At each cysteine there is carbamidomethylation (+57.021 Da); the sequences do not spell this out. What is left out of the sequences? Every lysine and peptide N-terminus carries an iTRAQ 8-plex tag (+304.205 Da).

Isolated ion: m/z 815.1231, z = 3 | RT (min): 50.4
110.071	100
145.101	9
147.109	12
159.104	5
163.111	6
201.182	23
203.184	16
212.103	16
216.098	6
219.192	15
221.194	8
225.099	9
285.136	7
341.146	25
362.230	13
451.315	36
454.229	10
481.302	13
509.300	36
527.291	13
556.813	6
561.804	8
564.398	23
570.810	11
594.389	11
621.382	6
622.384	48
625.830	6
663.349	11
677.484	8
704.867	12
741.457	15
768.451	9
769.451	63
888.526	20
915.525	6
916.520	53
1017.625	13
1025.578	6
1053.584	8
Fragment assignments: 451.315 -> y1; 564.398 -> y2; 677.484 -> y3; 1017.625 -> y6; 362.230 -> b1; 509.300 -> b2; 622.384 -> b3; 769.451 -> b4; 916.520 -> b5; 1053.584 -> b6; 527.291 -> b6²⁺; 570.810 -> b7²⁺; 663.349 -> b9²⁺; 561.804 -> b7-H2O²⁺; 625.830 -> b8-H2O²⁺; 704.867 -> b10-H2O²⁺; 481.302 -> a2; 594.389 -> a3; 741.457 -> a4; 888.526 -> a5; 1025.578 -> a6; 212.103 -> internal PN; 216.098 -> internal SQ; 225.099 -> internal HS; 285.136 -> internal FH; 341.146 -> internal PNE; 454.229 -> internal PNEI; 110.071 -> immonium H
Top hit: GFLFFHSQGTPNEIIK
Match probability: 99%
Modifications: only the fixed ones
Formula: C101[13C]14H175N27[15N]2O29
Calculated monoisotopic mass: 2442.3521 Da
Mass error: -1.9 ppm
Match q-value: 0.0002
Precursor neutral mass: 2442.347 Da

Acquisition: Sample from Capra hircus. Protease for the digest: trypsin. The spectra were recorded on Q Exactive HF.